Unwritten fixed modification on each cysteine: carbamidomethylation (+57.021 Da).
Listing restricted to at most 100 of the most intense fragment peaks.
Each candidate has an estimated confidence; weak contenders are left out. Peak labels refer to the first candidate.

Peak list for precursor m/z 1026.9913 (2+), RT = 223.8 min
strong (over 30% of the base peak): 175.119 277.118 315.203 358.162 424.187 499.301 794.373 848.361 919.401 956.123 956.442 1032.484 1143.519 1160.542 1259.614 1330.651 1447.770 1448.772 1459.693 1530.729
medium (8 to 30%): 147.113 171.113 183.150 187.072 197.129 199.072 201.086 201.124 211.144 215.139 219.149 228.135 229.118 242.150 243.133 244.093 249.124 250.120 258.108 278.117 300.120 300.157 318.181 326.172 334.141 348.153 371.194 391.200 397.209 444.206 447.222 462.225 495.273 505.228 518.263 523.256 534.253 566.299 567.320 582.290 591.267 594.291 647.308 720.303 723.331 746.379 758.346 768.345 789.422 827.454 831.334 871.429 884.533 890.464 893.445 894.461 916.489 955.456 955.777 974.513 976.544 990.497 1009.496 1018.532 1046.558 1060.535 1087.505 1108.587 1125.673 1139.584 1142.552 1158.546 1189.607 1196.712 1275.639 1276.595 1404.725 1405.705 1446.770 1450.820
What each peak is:
  147.11 y1
  591.27 y5
  720.30 y6
  848.36 y7
  919.40 y8
  1032.48 y9
  1160.54 y10
  1259.61 y11
  1330.65 y12
  1459.69 y13
  1530.73 y14
  277.12 b2
  424.19 b3
  523.26 b4
  594.29 b5
  723.33 b6
  794.37 b7
  893.45 b8
  444.21 y4-H2O
  831.33 y7-NH3
  1143.52 y10-NH3
  249.12 a2
  566.30 a5
  300.16 int. VAE
  318.18 int. FVA
  371.19 int. VAEA
  447.22 int. EFVA
Best hit: FEFVAEAVQLAQEET[Formyl]GEK (0.85)
Modified residues: formylation on T15 | Chemical formula: C91H137N21O33 | Theoretical neutral mass: 2051.9688 Da | Backbone bonds with an ion: 13 of 17 | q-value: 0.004 | Order not fixed by the main ion series: F1-E2, E14-E17

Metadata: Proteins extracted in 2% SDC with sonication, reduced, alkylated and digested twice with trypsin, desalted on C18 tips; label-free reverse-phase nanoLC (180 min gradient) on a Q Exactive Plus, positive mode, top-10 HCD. The proteins underwent trypsin digestion. Which fragmentation method? HCD.